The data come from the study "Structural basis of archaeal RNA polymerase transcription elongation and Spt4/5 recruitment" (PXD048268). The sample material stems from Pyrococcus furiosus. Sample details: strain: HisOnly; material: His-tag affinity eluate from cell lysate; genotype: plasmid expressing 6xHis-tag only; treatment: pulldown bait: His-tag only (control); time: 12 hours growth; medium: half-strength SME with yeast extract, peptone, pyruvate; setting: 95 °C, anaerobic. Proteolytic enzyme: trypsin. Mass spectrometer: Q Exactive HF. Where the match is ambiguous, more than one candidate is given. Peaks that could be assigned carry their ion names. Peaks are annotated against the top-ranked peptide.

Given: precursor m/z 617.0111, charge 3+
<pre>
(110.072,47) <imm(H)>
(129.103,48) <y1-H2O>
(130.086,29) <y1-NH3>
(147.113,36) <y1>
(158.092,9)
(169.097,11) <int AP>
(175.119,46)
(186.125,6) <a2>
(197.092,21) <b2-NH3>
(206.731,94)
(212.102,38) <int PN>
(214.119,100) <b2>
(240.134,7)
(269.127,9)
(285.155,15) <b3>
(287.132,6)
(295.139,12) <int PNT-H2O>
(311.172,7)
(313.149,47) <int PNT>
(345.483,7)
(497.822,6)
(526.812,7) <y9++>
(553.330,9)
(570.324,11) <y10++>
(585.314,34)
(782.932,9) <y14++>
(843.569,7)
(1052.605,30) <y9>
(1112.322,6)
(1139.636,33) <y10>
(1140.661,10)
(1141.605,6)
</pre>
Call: VNAPNTISPTETHVLKK [90%]
Precursor mass error: +0.5 ppm
Intensity explained: 66%
Bond coverage: 5 of 16
Protein: Rubrerythrin (PFDSM3638_00630, A0A5C0XNS4)
Organism: Pyrococcus furiosus
Precursor neutral mass: 1848.011 Da
Order not fixed by the main ion series: V1-N2, P4-I7, P9-K16